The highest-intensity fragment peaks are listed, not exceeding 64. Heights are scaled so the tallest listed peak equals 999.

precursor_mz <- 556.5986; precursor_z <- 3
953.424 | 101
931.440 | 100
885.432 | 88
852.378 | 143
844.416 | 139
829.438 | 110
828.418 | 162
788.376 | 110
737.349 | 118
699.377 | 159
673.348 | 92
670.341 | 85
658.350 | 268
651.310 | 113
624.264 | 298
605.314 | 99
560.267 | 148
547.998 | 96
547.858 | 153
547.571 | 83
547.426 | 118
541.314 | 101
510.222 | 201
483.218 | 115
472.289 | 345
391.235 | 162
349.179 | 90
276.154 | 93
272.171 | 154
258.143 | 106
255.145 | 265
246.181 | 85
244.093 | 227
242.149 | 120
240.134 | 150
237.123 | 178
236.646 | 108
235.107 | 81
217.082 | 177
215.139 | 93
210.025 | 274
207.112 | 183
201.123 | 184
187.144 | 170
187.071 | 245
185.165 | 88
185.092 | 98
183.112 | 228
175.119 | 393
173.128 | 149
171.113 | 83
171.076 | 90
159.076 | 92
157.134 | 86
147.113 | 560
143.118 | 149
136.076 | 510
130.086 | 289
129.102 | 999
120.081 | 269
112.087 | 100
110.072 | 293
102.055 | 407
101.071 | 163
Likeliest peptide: EKDQLTTDLNSM[+15.9949]EK
Certainty: near certain, 99%
Elemental formula: C67H114N18O29S
Precursor error: +1.2 ppm
Cleavages seen: 8 of 13
Source protein: Transforming acidic coiled-coil-containing protein 3 (TACC3, Q9Y6A5)
Organism: Homo sapiens
Order taken from the database: E1-K2, D3-T6, S11-M12
Fragment assignments: 101.071 = Imm-Q, 102.055 = a1, 129.102 = y1-H2O, 130.086 = y1-NH3, 147.113 = y1, 240.134 = b2-H2O, 258.143 = b2, 276.154 = y2, 349.179 = b6-H2O^2, 483.218 = b4-H2O, 510.222 = y4, 560.267 = y5-CH4SO, 624.264 = y5, 673.348 = y6-CH4SO, 737.349 = y6, 788.376 = y7-CH4SO, 852.378 = y7, 931.440 = b8, 953.424 = y8

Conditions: The sample was taken from Homo sapiens. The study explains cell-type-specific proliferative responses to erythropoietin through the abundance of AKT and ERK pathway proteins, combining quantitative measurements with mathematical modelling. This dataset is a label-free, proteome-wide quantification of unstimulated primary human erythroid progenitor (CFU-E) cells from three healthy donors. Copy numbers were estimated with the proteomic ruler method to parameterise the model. Sample conditions: strain: primary erythroid progenitor (CFU-E) cells; material: whole cell lysate; clinical group: healthy donor; treatment: unstimulated, growth factor deprived; method: label-free LC-MS/MS, Q Exactive. For digestion, trypsin was used. Spectra were acquired by HCD fragmentation.